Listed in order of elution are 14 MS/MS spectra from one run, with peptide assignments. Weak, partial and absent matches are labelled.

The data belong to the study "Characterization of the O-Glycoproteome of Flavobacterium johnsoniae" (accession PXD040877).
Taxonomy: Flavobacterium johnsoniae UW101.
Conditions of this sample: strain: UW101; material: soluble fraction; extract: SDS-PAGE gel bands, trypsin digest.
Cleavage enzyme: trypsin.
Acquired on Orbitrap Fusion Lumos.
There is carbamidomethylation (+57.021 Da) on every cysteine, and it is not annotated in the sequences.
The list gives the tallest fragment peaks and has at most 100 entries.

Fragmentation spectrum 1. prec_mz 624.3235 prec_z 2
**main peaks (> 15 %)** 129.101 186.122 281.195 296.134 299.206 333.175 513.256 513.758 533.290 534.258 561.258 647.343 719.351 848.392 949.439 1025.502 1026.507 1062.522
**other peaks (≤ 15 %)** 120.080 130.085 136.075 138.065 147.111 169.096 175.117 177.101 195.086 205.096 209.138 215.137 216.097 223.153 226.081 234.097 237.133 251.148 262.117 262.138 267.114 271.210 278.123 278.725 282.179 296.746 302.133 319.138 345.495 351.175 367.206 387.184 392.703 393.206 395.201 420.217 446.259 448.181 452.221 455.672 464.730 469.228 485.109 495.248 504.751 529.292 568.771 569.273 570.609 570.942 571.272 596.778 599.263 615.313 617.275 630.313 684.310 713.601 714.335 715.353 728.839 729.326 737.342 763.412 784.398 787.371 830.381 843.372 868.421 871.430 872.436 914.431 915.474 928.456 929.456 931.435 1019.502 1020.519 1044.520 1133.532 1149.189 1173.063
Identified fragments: [(129.101, "y1-H2O"), (130.085, "y1-NH3"), (147.111, "y1"), (169.096, "b2-NH3"), (186.122, "b2"), (215.137, "int. IT"), (262.138, "y2"), (271.210, "a3"), (281.195, "b3-H2O"), (282.179, "b3-NH3"), (299.206, "b3"), (302.133, "int. TEA"), (333.175, "y3"), (351.175, "y7-H2O^2"), (387.184, "int. ADSI"), (446.259, "y4"), (529.292, "b5"), (533.290, "y5"), (615.313, "precursor-H2O^2"), (715.353, "b7"), (719.351, "y7"), (830.381, "y8-H2O"), (848.392, "y8"), (915.474, "b9"), (931.435, "y9-H2O"), (949.439, "y9"), (1044.520, "y10-H2O"), (1062.522, "y10")]
Rank 1: GKITEADSIADK, probability 99%
Molecular formula: C52H90N14O21
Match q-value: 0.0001
Precursor neutral mass: 1246.632 Da
Stretches of unproven order: G1-K2, A6-D7
Likely interfering peptide: TGHVGFNEPGSHINSGTR/3 at m/z 622.96, with y1 175.117, b3 296.134, b4 395.201, y4 420.217, b5 452.221, y5 534.258, y6 647.343, y7 784.398, y8 871.430, y9 928.456, y10 1025.502

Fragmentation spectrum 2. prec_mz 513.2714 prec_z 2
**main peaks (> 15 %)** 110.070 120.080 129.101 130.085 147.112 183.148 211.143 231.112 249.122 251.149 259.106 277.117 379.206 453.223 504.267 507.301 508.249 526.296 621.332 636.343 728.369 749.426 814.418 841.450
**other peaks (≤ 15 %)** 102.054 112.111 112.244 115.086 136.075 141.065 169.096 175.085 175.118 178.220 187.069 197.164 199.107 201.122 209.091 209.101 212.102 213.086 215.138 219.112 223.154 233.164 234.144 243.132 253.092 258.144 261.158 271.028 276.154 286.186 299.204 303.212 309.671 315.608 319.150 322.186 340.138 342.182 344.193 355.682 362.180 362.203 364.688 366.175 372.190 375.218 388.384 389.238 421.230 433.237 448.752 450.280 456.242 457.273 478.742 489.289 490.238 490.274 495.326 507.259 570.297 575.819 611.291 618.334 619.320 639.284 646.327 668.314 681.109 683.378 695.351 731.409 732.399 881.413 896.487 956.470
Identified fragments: [(102.054, "a1"), (120.080, "Imm-F"), (129.101, "y1-H2O"), (130.085, "y1-NH3"), (147.112, "y1"), (187.069, "int. EG"), (215.138, "int. LE-CO"), (233.164, "int. FL-CO"), (243.132, "int. LE"), (249.122, "a2"), (259.106, "b2-H2O"), (261.158, "int. FL"), (277.117, "b2"), (286.186, "y2-NH3"), (303.212, "y2"), (309.671, "y5-H2O^2"), (362.203, "a3"), (372.190, "b3-H2O"), (375.218, "y6^2"), (448.752, "y7^2"), (450.280, "y3"), (489.289, "y4-H2O"), (490.238, "int. EGFR"), (490.274, "y4-NH3"), (504.267, "precursor-H2O^2"), (507.301, "y4"), (618.334, "y5-H2O"), (619.320, "y5-NH3"), (636.343, "y5"), (731.409, "y6-H2O"), (732.399, "y6-NH3"), (749.426, "y6"), (896.487, "y7")]
Rank 1: EFLEGFRK, probability 99%
Molecular formula: C48H72N12O13
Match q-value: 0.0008
Precursor neutral mass: 1024.528 Da
Stretches of unproven order: none

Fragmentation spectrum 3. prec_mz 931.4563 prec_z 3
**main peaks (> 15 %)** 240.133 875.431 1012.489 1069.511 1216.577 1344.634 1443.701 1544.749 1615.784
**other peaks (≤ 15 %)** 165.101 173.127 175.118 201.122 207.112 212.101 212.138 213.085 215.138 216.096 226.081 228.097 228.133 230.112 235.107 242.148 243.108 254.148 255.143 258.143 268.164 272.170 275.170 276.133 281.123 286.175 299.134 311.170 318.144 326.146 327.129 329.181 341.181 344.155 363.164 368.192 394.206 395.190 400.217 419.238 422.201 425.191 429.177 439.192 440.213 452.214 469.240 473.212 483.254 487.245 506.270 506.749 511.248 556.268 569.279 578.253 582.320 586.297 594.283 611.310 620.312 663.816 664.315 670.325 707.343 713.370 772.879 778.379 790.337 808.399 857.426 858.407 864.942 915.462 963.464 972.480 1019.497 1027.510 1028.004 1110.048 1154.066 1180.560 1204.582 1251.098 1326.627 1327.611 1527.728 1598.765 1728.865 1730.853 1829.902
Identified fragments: [(173.127, "int. SL-CO"), (175.118, "y1"), (201.122, "int. SL"), (207.112, "int. SF-CO"), (212.101, "int. QT-H2O"), (215.138, "int. TI"), (216.096, "int. NT"), (228.133, "int. VQ"), (230.112, "int. QT"), (235.107, "int. SF"), (240.133, "b3-H2O"), (242.148, "int. LQ"), (243.108, "int. QN"), (255.143, "y2-NH3"), (258.143, "b3"), (268.164, "int. TIA-H2O"), (272.170, "y2"), (276.133, "int. FQ"), (286.175, "int. TIA"), (311.170, "int. SLQ-H2O"), (326.146, "int. QNT-H2O"), (329.181, "int. SLQ"), (344.155, "int. QNT"), (363.164, "int. SFQ"), (368.192, "b4-H2O"), (400.217, "int. NTIA"), (419.238, "y3"), (469.240, "b5-H2O"), (487.245, "b5"), (506.270, "y4"), (506.749, "y9^2"), (556.268, "b6-H2O"), (620.312, "y5"), (663.816, "y12-H2O^2"), (707.343, "y6"), (772.879, "y14^2"), (778.379, "y7"), (808.399, "y15^2"), (857.426, "y8-H2O"), (858.407, "y8-NH3"), (864.942, "y16^2"), (875.431, "y8"), (915.462, "y17^2"), (972.480, "y18^2"), (1012.489, "y9"), (1027.510, "y19-H2O^2"), (1028.004, "y19-NH3^2"), (1069.511, "y10"), (1110.048, "y20^2"), (1216.577, "y11"), (1326.627, "y12-H2O"), (1327.611, "y12-NH3"), (1344.634, "y12"), (1443.701, "y13"), (1527.728, "y14-NH3"), (1544.749, "y14"), (1598.765, "y15-NH3"), (1615.784, "y15"), (1728.865, "y16"), (1829.902, "y17")]
Rank 1: GSLQTSFQNTIATVQFGHPASNSFPR, probability 99%
Molecular formula: C123H186N36O39
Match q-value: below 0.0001
Precursor neutral mass: 2791.347 Da
Stretches of unproven order: G1-L3, Q4-T5, F7-Q8

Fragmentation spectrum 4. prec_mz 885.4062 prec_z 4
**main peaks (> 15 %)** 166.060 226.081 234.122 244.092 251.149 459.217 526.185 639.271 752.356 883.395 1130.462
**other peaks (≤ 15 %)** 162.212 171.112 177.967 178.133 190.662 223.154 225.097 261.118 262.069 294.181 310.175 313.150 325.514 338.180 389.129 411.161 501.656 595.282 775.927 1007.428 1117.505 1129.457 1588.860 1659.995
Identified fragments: [(223.154, "a2"), (225.097, "int. HS"), (244.092, "y2-NH3"), (251.149, "b2"), (261.118, "y2"), (313.150, "int. PTN"), (338.180, "b3"), (389.129, "int. SGDE"), (459.217, "y4"), (639.271, "b6"), (752.356, "b7"), (883.395, "b8"), (1129.457, "b10"), (1130.462, "b10 iso1")]
Rank 1: IHSGDEIMMDLKDDSQELSVEIHKAEEPTNQ, probability 90%
Molecular formula: C147H236N40O57S2
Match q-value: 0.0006
Precursor neutral mass: 3537.596 Da
Stretches of unproven order: I1-H2, G4-E6, M9-D10, L11-E27, P28-T29, N30-Q31

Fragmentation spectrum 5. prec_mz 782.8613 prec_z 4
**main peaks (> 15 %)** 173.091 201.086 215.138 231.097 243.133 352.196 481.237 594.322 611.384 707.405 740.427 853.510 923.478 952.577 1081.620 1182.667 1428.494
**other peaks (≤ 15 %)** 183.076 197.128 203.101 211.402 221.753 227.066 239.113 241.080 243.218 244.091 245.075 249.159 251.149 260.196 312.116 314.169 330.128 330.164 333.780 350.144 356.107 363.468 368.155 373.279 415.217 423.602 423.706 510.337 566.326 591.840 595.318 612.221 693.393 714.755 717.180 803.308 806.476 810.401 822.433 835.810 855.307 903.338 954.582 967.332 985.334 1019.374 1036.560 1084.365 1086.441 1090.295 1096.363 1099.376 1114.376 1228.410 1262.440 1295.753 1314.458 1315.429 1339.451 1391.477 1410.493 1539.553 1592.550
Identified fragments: [(173.091, "int. EA-CO"), (183.076, "int. EA-H2O"), (201.086, "int. EA"), (203.101, "int. TE-CO"), (215.138, "a2"), (227.066, "int. ED-H2O"), (231.097, "int. TE"), (239.113, "int. HT"), (243.133, "b2"), (244.091, "int. EN"), (245.075, "int. ED"), (251.149, "int. HL"), (260.196, "y2"), (312.116, "int. EAE-H2O"), (314.169, "b3"), (330.128, "int. EAE"), (330.164, "int. TEV"), (350.144, "int. EHT-H2O"), (352.196, "int. THL"), (368.155, "int. EHT"), (373.279, "y3"), (481.237, "int. IETH"), (510.337, "y4"), (591.840, "y10^2"), (611.384, "y5"), (740.427, "y6"), (835.810, "b14^2"), (853.510, "y7"), (952.577, "y8"), (1081.620, "y9"), (1182.667, "y10"), (1295.753, "y11")]
Rank 1: IEAEEDEDEEHTENYITEVIETHLIK, probability 99%
Molecular formula: C134H206N32O54
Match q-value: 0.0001
Precursor neutral mass: 3127.416 Da
Stretches of unproven order: I1-E2, E4-N14, I25-K26

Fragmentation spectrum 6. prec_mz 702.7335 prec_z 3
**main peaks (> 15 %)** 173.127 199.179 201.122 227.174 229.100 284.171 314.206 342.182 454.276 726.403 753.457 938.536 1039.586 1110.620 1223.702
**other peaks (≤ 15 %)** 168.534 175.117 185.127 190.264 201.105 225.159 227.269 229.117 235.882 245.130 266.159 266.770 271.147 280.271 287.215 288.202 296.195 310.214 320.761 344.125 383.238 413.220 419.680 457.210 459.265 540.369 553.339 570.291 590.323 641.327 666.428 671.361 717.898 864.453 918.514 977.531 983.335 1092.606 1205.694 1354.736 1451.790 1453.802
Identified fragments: [(173.127, "a2"), (185.127, "int. LA"), (199.179, "int. LL-CO"), (201.105, "int. PM-CO"), (201.122, "b2"), (227.174, "int. LL"), (229.100, "int. PM"), (229.117, "int. LD"), (245.130, "int. ML"), (266.159, "y2-H2O"), (284.171, "y2"), (296.195, "b3-H2O"), (314.206, "b3"), (342.182, "int. PML"), (344.125, "int. DPM"), (383.238, "y3"), (413.220, "int. PMLA"), (454.276, "y4"), (457.210, "int. LDPM"), (540.369, "b5"), (553.339, "y5"), (666.428, "y6"), (726.403, "y14^2"), (753.457, "y7"), (938.536, "y9"), (1039.586, "y10"), (1092.606, "y11-H2O"), (1110.620, "y11"), (1205.694, "y12-H2O"), (1223.702, "y12"), (1354.736, "y13"), (1451.790, "y14")]
Rank 1: TVLLLDPMLATGQSIVAVHK, probability 99%
Molecular formula: C95H164N24O27S
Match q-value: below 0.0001
Precursor neutral mass: 2105.179 Da
Stretches of unproven order: T1-V2, G12-Q13, H19-K20

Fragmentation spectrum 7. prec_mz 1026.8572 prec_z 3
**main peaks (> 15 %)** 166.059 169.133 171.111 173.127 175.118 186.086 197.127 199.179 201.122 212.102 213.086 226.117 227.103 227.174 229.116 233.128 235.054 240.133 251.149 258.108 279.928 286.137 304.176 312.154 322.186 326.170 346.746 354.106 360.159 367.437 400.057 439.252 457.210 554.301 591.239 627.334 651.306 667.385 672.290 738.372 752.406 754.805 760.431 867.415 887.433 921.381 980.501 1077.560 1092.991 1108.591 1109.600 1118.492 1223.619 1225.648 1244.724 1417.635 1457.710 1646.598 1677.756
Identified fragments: [(175.118, "y1"), (304.176, "b3-H2O"), (322.186, "b3"), (326.170, "int. PDL"), (439.252, "int. PDLL"), (738.372, "y6"), (760.431, "b7"), (867.415, "y7"), (980.501, "y8"), (1108.591, "y9"), (1109.600, "y9 iso1"), (1223.619, "y10"), (1457.710, "y12")]
Rank 1: ALHPDLLIFSLGTNESFDKLEASEYIR, probability 90%
Molecular formula: C140H216N34O44
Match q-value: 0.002
Precursor neutral mass: 3077.550 Da
Stretches of unproven order: A1-H3, P4-L7, I8-E15, S16-F17, A22-I26

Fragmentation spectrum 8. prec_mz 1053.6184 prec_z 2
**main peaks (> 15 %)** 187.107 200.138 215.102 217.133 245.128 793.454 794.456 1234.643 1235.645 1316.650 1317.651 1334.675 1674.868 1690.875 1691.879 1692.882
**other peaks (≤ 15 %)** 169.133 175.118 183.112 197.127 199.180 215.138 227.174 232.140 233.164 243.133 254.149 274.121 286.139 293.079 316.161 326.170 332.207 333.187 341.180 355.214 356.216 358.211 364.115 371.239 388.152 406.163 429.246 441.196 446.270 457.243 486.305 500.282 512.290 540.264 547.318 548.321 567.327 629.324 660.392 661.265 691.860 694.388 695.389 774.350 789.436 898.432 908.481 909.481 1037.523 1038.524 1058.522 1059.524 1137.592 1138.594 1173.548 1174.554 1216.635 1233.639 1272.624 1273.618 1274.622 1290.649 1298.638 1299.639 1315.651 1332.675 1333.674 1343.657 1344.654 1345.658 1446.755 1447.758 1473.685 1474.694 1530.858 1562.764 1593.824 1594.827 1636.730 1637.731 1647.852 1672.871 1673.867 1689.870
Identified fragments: [(175.118, "y1"), (332.207, "b3-H2O"), (1530.858, "y15")]
Rank 1: HLVIIGGGVIGIELGQVYLR, probability 60%
Precursor neutral mass: 2105.222 Da

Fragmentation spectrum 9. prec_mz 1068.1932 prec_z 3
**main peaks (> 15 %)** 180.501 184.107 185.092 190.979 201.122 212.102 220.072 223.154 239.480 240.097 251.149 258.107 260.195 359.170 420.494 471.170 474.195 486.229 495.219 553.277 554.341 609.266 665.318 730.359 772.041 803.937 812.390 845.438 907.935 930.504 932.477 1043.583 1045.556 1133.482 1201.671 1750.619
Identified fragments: [(223.154, "a2"), (251.149, "b2"), (260.195, "y2"), (471.170, "int. PEED"), (495.219, "b4"), (665.318, "b6"), (730.359, "y6"), (812.390, "b7")]
Rank 1: HLEDVAFLNGILDEM[+15.9949]EIKFEIPEEDLK, probability 60%
Precursor neutral mass: 3201.558 Da

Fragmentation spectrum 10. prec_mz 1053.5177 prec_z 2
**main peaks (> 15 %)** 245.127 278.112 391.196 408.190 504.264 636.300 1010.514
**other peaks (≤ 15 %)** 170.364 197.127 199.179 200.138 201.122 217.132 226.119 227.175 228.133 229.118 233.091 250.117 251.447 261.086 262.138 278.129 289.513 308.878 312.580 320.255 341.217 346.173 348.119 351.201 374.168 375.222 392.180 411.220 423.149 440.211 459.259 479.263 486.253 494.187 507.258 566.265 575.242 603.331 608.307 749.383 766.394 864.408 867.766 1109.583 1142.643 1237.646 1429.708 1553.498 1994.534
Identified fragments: [(197.127, "int. VP"), (199.179, "int. LI-CO"), (200.138, "int. NL-CO"), (201.122, "int. ID-CO"), (217.132, "int. PF-CO"), (227.175, "int. LI"), (228.133, "int. NL"), (229.118, "int. ID"), (245.127, "int. PF"), (250.117, "a2"), (261.086, "b2-NH3"), (262.138, "y2"), (278.112, "b2"), (341.217, "int. NLI"), (374.168, "b3-NH3"), (375.222, "y3"), (391.196, "b3"), (392.180, "int. YVE"), (408.190, "int. PFY"), (423.149, "int. DSYG"), (486.253, "y4-H2O"), (504.264, "y4"), (507.258, "int. VPFY"), (603.331, "y5"), (636.300, "int. PFYVE"), (749.383, "int. PFYVEI"), (766.394, "y6"), (1010.514, "y8"), (1109.583, "y9"), (1237.646, "y11")]
Rank 1: YNLIDSYGAVPFYVEIDK, probability 99%
Molecular formula: C100H144N20O30
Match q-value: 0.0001
Precursor neutral mass: 2105.021 Da
Stretches of unproven order: Y1-N2, I4-Y7, G8-A9, P11-F12, D17-K18

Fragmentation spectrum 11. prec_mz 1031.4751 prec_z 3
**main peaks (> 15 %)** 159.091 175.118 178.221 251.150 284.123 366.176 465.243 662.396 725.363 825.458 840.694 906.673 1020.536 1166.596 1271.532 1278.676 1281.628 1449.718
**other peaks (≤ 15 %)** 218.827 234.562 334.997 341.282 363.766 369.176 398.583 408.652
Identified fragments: [(159.091, "Imm-W"), (175.118, "y1"), (251.150, "int. LH"), (284.123, "int. PAD"), (366.176, "b3"), (465.243, "b4"), (662.396, "y6"), (725.363, "b6"), (825.458, "y7"), (1166.596, "y10"), (1281.628, "y11"), (1449.718, "y13")]
Rank 1: DLHVLM[+15.9949]TDSQDWWPADFGHYGGLFIR, probability 90%
Molecular formula: C143H198N36O40S
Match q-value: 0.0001
Precursor neutral mass: 3091.403 Da
Stretches of unproven order: D1-H3, L5-M6, T7-W13, P14-A15, F17-H19, G21-I25

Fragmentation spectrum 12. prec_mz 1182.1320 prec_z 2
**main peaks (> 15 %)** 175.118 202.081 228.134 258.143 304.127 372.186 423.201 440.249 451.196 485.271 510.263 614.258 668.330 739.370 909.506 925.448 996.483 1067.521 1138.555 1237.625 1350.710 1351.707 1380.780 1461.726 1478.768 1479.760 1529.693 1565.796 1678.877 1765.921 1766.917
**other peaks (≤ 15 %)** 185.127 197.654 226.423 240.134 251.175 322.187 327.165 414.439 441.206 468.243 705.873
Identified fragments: [(175.118, "y1"), (202.081, "int. NS"), (228.134, "int. LN"), (240.134, "int. SGL-H2O"), (258.143, "int. SGL"), (322.187, "y2"), (372.186, "int. LNSG"), (468.243, "b5-NH3"), (485.271, "b5"), (510.263, "y4"), (668.330, "y6"), (739.370, "y7"), (925.448, "y8"), (996.483, "y9"), (1067.521, "y10"), (1138.555, "y11"), (1237.625, "y12"), (1350.710, "y13"), (1351.707, "y13 iso1"), (1461.726, "y14-NH3"), (1478.768, "y14"), (1479.760, "y14 iso1"), (1565.796, "y15"), (1678.877, "y16"), (1765.921, "y17"), (1766.917, "y17 iso1")]
Rank 1: ILNSGLSISQLVAAAWASASTFR, probability 99%
Molecular formula: C106H171N29O32
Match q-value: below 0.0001
Precursor neutral mass: 2362.249 Da
Stretches of unproven order: I1-G5, S18-A19, S20-T21

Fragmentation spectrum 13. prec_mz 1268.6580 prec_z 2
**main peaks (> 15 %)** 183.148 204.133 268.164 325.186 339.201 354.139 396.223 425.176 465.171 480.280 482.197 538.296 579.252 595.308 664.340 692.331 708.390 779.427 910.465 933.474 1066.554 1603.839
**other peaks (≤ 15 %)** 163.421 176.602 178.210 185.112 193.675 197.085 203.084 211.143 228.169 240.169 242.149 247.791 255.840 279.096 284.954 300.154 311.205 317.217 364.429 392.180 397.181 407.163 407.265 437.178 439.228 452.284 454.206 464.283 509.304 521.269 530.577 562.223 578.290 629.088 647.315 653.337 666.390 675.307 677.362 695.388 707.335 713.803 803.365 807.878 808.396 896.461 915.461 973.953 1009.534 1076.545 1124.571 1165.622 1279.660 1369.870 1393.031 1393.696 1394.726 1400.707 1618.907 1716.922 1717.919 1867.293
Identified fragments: [(183.148, "int. PL-CO"), (203.084, "int. MA"), (204.133, "y2"), (211.143, "int. PL"), (242.149, "int. LQ"), (268.164, "int. GPL"), (279.096, "int. DY"), (300.154, "int. ALD"), (317.217, "y3"), (325.186, "int. PLN"), (339.201, "int. PLQ"), (354.139, "b3"), (392.180, "int. LDY"), (396.223, "int. GPLQ"), (397.181, "a4"), (407.163, "b4-H2O"), (425.176, "b4"), (439.228, "int. PLNN"), (452.284, "int. PLQL"), (454.206, "a5"), (465.171, "b5-NH3"), (480.280, "y4"), (482.197, "b5"), (538.296, "int. PLNNV"), (562.223, "b6-NH3"), (579.252, "b6"), (595.308, "y5"), (664.340, "a7"), (675.307, "b7-NH3"), (692.331, "b7"), (708.390, "y6"), (779.427, "y7"), (803.365, "b8-NH3"), (910.465, "y8"), (915.461, "b9-H2O"), (933.474, "b9"), (1009.534, "y9"), (1066.554, "y10"), (1165.622, "y11"), (1279.660, "y12"), (1393.696, "y13"), (1603.839, "y15"), (1716.922, "y16"), (1717.919, "y16 iso1")]
Rank 1: [-17.0265]-QQNAGPLQLPLNNVGVMALDYLGK, probability 99%
Molecular formula: C113H182N30O34S
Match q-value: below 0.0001
Precursor neutral mass: 2535.301 Da
Stretches of unproven order: Q1-N3, P10-L11, G23-K24

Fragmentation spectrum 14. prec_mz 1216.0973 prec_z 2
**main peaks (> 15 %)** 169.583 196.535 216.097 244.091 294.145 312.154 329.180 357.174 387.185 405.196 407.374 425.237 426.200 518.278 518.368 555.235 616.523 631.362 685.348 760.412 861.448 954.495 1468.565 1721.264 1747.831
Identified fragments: [(216.097, "b2"), (244.091, "int. NE"), (312.154, "b3-NH3"), (329.180, "b3"), (357.174, "int. LNE"), (387.185, "y3-H2O"), (405.196, "y3"), (426.200, "b4-NH3"), (518.278, "y4"), (555.235, "b5-NH3"), (631.362, "y5"), (685.348, "b6"), (760.412, "y6"), (861.448, "y7")]
Rank 1: TNLNELLENAESELTEIIEEK, probability 90%
Molecular formula: C103H171N25O42
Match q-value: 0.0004
Precursor neutral mass: 2430.180 Da
Stretches of unproven order: T1-N2, N4-L6, L7-L14, E19-K21